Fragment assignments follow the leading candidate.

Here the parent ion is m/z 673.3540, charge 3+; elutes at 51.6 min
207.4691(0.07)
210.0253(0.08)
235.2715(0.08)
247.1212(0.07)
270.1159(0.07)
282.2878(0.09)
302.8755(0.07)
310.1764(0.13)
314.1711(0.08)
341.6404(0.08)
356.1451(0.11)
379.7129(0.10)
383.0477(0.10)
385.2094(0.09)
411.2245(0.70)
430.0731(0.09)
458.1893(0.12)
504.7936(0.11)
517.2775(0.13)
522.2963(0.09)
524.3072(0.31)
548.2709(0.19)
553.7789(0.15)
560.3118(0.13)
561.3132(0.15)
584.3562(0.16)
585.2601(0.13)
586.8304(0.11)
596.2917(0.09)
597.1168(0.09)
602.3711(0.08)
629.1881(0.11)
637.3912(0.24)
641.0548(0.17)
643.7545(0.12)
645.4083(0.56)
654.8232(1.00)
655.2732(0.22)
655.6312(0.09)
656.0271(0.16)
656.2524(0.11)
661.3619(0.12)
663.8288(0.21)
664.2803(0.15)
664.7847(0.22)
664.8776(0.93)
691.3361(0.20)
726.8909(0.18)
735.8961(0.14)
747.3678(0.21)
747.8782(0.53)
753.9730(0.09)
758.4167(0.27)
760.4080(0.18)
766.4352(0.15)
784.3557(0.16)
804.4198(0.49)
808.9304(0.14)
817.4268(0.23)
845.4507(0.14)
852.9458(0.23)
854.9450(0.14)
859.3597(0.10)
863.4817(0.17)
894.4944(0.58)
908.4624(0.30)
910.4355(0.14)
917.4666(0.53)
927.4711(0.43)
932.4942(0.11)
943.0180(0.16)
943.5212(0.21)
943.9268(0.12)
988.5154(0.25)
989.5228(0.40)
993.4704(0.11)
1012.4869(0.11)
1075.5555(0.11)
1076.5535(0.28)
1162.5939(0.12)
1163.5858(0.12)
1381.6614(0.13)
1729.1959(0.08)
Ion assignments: y2 +YK 310.18; y3 +T 411.22; y4 +L 524.31; y5 +I 637.39; y6 +E 766.44; y7 +Q 894.49; y13^2 735.90; y14^2 +Y 817.43; y15^2 +A 852.95; y16^2 +E 917.47; b3 +ALE 314.17; b4 +A 385.21; b5 +Y 548.27; b8 +GAA 747.37; b9 +Y 910.44; b13 1381.66; y13-18^2 726.89; y16-18^2 908.46; b10-18 993.47
Top hit: ALEAYGAAYTLQEILTYK
Match probability: 99%
Mods: none
Theoretical neutral mass: 2017.0408 Da
Matched intensity: 28%
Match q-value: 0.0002
Observed mass: 2017.040 Da
Order taken from the database: A1-L2, G6-A8, T10-L11, Y17-K18

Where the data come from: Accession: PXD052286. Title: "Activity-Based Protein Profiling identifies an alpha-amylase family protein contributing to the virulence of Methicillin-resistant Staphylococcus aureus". The sample comes from Staphylococcus aureus. The sample: strain: USA300 JE2; material: cells; medium: tryptic soy agar with 100 mM MgCl2; time: 24 h growth; extract: streptavidin enrichment of probe-labelled proteins. The protease here was trypsin. Which instrument and fragmentation? LTQ Orbitrap and CID.